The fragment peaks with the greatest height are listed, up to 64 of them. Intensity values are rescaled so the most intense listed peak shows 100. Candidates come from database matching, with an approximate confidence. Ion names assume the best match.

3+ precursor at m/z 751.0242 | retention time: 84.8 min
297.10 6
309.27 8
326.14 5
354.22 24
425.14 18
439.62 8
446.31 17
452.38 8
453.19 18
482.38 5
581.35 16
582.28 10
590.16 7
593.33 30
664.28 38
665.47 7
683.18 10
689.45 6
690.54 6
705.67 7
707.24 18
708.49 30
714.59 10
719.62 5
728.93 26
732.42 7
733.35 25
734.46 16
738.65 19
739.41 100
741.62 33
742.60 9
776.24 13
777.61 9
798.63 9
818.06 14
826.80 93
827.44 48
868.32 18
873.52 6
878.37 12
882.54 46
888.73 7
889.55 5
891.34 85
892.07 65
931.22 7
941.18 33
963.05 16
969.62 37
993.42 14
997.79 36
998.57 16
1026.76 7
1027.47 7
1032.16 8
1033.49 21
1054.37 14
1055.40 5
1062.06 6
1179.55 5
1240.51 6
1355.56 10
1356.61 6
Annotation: 309.27 is y2, 446.31 is y3, 593.33 is y4, 664.28 is y5, 777.61 is y6, 878.37 is y7, 993.42 is y8, 1179.55 is y9, 683.18 is y10^2+, 798.63 is y12^2+, 826.80 is y13^2+, 891.34 is y14^2+, 941.18 is y15^2+, 969.62 is y16^2+, 997.79 is y17^2+, 1033.49 is y18^2+, 689.45 is y18^3+, 1062.06 is y19^2+, 708.49 is y19^3+, 818.06 is y13-H2O^2+, 882.54 is y14-H2O^2+, 354.22 is b5-NH3, 452.38 is b6-H2O, 453.19 is b6-NH3, 581.35 is b7-H2O, 868.32 is b10-H2O, 1054.37 is b11-H2O, 1240.51 is b12-H2O, 1355.56 is b13-H2O, 728.93 is b14-H2O^2+, 963.05 is b18-H2O^2+, 665.47 is y5 M+1, 1356.61 is b13-H2O M+1
Best hit: QGAGGVEGTEWWDTLAFHQR[Label:13C(6)]
Confidence in the match: firm, 99%
Other contenders: none found
PTMs: a heavy SILAC label on R20
Molecular formula: C94[13C]6H141N29O31
Error: -1.9 ppm
Matched intensity: 59%
Bond coverage: 17 of 19
Protein's organism: Mus musculus
Measured neutral mass: 2250.051 Da
Order taken from the database: T9-E10, Q19-R20

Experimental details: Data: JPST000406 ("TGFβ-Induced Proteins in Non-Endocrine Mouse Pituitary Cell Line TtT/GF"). Sample species: Mus musculus. Enzyme used for proteolysis: trypsin. The data come from LTQ Orbitrap. Fragment masses are of low resolution, good to about 0.5 m/z.